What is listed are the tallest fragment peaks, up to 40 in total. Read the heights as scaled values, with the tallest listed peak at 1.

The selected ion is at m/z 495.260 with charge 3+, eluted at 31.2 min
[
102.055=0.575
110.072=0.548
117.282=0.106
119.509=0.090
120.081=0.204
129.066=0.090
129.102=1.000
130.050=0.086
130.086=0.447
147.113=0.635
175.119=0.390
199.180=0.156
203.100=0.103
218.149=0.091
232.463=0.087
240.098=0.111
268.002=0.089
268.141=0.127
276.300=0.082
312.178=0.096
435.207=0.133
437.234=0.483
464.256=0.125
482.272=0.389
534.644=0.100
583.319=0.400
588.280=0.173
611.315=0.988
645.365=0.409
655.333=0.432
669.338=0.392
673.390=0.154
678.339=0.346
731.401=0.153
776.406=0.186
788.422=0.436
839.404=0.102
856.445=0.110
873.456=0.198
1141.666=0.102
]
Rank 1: [-17.0265]-QRLTEPMVRNEK
Assignment confidence: confident
Mods: cyclisation to pyroglutamate on the N-terminus; Formula: C62H106N20O20S; Explained intensity: 60%; Cleavages seen: 6 of 11; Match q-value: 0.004; Precursor neutral mass: 1482.758 Da
Ion assignments: y1 at 147.11; y5 at 645.37; y6 at 776.41; y7 at 873.46; y7^2+ at 437.23; b2 at 268.14; b4 at 482.27; b5 at 611.32; b7 at 839.40; b11^2+ at 669.34; y1-H2O at 129.10; y1-NH3 at 130.09; y7-NH3 at 856.45; b4-H2O at 464.26; a5 at 583.32; imm(E) at 102.06

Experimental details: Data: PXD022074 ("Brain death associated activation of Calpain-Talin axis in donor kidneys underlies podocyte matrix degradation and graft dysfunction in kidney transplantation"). The sample derives from Homo sapiens. Proteins were cut into peptides with trypsin. MS used: Q Exactive HF.